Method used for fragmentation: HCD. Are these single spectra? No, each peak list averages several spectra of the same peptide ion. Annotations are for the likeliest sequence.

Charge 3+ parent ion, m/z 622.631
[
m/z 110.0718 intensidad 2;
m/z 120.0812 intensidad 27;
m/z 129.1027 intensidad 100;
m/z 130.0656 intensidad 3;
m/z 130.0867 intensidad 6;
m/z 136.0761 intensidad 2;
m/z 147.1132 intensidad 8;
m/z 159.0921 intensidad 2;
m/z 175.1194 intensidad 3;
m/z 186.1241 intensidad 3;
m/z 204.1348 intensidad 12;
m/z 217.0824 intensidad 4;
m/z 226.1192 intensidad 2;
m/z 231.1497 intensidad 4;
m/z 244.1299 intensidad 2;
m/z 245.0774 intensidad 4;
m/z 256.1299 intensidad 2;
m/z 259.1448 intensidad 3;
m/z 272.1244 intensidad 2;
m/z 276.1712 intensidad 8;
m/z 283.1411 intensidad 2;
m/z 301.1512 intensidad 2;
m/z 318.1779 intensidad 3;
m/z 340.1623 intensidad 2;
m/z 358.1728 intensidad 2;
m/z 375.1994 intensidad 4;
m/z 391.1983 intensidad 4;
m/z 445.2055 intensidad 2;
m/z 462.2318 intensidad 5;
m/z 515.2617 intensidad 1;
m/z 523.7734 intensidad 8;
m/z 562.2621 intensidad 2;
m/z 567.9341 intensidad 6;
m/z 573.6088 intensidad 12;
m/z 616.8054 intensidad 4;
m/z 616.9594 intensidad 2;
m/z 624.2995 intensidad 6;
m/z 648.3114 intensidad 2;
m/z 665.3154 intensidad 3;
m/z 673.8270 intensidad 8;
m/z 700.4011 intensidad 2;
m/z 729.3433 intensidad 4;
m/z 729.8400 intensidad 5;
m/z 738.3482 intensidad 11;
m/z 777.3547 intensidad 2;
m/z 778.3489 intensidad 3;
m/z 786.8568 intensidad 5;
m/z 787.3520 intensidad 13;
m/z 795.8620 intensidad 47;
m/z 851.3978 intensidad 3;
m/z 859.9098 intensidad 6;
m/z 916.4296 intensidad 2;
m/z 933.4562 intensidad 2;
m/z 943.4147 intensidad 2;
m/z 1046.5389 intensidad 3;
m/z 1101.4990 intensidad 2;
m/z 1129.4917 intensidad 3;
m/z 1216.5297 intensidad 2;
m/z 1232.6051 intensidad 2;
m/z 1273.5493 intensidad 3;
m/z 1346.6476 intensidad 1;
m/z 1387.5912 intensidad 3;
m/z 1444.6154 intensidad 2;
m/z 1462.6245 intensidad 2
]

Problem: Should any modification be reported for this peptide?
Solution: Nope.

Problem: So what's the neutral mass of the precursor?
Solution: That works out to 1864.871 Da: (m/z − 1.00728) × 3.

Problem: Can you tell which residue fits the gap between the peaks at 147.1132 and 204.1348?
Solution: The residue mass of glycine (G) is 57.0215, which matches the gap of 57.0216.

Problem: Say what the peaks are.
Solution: 147.11 = y_1 +K; 204.13 = y_2 +G; 318.18 = y_3 +N; 375.20 = y_4 +G; 462.23 = y_5 +S; 648.31 = y_6 +W; 777.35 = y_7 +E; 1046.54 = y_9 +IR; 523.77 = y_9(2+); 1232.61 = y_11 +GE; 616.81 = y_11(2+); 1346.65 = y_12 +N; 673.83 = y_12(2+); 738.35 = y_13(2+) +E; 795.86 = y_14(2+) +D; 859.91 = y_15(2+) +K; 573.61 = y_15(3+); 276.17 = b_2 +FK; 391.20 = b_3 +D; 129.10 = y_1-H2O; 130.09 = y_1-NH3; 186.12 = y_2-H2O; 301.15 = y_3-NH3; 358.17 = y_4-NH3; 445.21 = y_5-NH3; 515.26 = y_9-NH3(2+); 665.32 = y_12-NH3(2+); 729.34 = y_13-H2O(2+); 729.84 = y_13-NH3(2+); 786.86 = y_14-H2O(2+); 787.35 = y_14-NH3(2+); 259.14 = b_2-NH3; 616.96 = prec-NH3(3+); 933.46 = prec(2+); 217.08 = internal-DE-CO; 244.13 = internal-KD; 245.08 = internal-DE; 120.08 = immonium F; 159.09 = immonium W

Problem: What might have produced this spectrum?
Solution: {"FKDENGEIREWSGNGK": "99%"}